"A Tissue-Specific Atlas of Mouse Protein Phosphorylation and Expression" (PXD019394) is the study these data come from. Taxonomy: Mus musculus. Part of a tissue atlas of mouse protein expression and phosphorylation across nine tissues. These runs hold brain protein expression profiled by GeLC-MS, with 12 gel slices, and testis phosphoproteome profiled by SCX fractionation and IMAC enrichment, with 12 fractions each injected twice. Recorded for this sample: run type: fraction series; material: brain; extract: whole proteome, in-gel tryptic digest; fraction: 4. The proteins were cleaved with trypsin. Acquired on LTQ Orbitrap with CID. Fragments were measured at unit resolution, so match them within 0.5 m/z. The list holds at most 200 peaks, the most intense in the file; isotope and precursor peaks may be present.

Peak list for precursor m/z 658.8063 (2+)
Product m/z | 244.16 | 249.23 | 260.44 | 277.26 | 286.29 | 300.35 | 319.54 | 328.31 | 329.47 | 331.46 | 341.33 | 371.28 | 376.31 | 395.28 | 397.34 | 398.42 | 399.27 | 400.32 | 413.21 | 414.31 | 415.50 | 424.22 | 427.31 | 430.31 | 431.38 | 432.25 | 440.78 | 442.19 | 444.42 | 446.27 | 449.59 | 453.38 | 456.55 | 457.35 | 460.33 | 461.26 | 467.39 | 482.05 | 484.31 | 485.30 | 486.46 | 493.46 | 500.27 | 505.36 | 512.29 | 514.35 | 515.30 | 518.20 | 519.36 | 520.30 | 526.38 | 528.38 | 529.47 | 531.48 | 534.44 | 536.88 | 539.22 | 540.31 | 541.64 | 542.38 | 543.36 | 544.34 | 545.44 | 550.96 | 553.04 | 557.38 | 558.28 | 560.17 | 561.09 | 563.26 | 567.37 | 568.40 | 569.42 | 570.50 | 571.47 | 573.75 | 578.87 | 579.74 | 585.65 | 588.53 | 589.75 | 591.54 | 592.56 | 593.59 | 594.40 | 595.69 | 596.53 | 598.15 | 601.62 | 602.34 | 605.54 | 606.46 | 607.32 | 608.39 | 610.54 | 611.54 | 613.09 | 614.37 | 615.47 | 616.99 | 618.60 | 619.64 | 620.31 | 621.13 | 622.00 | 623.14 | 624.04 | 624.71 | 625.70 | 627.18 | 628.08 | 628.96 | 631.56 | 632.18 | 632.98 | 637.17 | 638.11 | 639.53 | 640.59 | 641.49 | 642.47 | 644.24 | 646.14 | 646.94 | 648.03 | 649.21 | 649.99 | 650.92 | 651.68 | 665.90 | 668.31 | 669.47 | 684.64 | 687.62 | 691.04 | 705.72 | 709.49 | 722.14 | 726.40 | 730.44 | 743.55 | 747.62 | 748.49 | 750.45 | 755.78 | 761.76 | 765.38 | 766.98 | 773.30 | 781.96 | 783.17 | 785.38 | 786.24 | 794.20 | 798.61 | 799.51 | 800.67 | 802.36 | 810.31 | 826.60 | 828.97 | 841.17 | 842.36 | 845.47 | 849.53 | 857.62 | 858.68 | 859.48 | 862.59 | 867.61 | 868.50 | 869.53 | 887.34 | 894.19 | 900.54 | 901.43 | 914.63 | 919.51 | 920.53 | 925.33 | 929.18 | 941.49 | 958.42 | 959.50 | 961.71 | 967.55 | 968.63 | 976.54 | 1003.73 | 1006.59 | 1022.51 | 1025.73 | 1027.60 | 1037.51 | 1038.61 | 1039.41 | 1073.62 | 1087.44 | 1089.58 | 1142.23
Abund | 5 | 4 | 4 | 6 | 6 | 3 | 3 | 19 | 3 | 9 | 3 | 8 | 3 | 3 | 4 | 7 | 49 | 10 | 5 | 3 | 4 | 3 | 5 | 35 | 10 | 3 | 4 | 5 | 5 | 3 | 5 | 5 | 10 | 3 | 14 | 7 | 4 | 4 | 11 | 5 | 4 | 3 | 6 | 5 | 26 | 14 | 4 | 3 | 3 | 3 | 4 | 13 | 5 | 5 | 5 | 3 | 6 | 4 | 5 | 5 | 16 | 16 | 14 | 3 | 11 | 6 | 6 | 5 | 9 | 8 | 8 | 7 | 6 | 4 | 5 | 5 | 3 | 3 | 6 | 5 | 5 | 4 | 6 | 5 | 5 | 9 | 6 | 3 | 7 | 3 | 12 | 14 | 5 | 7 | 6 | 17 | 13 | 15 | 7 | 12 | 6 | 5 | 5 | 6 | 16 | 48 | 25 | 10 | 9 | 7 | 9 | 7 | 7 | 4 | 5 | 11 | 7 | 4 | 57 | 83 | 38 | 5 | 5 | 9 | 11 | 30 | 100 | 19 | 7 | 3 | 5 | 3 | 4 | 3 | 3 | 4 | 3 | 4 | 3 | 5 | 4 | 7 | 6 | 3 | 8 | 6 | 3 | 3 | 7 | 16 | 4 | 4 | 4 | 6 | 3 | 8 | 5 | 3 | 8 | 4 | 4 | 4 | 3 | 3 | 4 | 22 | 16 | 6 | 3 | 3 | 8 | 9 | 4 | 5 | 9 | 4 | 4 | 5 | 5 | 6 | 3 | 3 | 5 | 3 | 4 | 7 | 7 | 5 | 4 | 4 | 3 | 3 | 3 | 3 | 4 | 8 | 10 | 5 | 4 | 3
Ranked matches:
- DQDTPSQFGPPK	98%
Elemental formula: C57H85N15O21
Precursor mass error: -4.9 ppm
Intensity explained: 11%
Backbone bonds with an ion: 4 of 11
Neutral mass: 1315.598 Da
Stretches of unproven order: D1-T4, S6-F8, P10-K12
Explained peaks: 398.42 (y4), 460.33 (b4), 528.38 (y5-NH3 or y10-H2O^2+), 557.38 (b5), 649.99 (precursor-H2O^2+), 857.62 (y8), 919.51 (b8), 976.54 (b9), 1073.62 (y10 or b10)